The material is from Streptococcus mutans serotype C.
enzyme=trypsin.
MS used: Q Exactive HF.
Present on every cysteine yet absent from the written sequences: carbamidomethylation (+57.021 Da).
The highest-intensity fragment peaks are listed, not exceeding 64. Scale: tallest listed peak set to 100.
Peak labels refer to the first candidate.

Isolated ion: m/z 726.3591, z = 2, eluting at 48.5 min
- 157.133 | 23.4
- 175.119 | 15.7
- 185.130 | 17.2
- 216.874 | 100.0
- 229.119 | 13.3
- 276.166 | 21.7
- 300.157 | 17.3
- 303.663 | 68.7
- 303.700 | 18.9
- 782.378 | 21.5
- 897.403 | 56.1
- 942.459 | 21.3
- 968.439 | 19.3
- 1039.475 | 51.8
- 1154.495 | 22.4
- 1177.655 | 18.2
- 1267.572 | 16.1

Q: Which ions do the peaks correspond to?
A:
y1	175.119
y8	782.378
y9	897.403
y10	968.439
y11	1039.475
y12	1154.495
y13	1267.572
b2	185.130
a2	157.133
ID internal	229.119

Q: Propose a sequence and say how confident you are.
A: {"IAIDAAN[Deamidated]GAASYSAR": "99%"}

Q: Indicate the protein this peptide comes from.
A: Phosphoglucosamine mutase (glmM, Q8DTC6), residues 176 to 190.

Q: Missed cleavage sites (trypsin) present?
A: It has none.